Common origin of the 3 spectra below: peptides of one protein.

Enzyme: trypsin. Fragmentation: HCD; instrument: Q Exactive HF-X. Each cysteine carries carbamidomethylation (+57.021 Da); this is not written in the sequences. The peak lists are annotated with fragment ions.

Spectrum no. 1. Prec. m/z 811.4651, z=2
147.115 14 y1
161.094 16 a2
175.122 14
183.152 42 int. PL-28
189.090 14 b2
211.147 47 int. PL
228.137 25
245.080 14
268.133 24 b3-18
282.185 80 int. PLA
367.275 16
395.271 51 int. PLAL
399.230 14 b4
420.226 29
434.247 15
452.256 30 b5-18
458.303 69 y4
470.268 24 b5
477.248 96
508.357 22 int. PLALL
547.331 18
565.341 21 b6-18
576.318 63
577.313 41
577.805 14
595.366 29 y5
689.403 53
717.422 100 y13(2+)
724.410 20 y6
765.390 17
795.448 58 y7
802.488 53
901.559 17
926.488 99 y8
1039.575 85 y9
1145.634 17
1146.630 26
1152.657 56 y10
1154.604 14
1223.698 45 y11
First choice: STPLALLMAEHPTLK (secure)

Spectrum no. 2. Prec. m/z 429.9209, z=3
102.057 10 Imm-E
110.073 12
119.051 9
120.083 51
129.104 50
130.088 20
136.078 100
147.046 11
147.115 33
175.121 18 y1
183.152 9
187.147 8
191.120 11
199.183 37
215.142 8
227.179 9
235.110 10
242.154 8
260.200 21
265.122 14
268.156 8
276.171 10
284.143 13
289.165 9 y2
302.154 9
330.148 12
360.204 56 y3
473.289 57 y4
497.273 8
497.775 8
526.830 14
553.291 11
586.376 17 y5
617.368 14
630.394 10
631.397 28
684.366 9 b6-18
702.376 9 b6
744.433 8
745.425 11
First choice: TEKELTLLANR (secure)

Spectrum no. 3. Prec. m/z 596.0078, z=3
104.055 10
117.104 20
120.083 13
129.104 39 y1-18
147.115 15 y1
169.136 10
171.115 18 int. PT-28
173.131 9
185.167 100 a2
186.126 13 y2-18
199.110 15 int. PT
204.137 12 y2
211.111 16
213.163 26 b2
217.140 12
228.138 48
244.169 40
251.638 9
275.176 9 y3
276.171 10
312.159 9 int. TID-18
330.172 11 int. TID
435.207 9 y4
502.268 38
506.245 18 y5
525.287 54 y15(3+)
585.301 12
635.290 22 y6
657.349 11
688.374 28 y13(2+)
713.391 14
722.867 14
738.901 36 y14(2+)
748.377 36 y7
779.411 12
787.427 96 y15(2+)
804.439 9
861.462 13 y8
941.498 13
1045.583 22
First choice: VIPTGTIDKIIEACAGK (secure)

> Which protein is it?
2-succinyl-5-enolpyruvyl-6-hydroxy-3-cyclohexene-1-carboxylate synthase (menD, A0AAW9JUB2, Carnobacterium maltaromaticum).

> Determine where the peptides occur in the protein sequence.
STPLALLMAEHPTLK (35-49), VIPTGTIDKIIEACAGK (205-221), TEKELTLLANR (419-429).

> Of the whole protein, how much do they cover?
The covered part amounts to 43 of 579 residues (7%).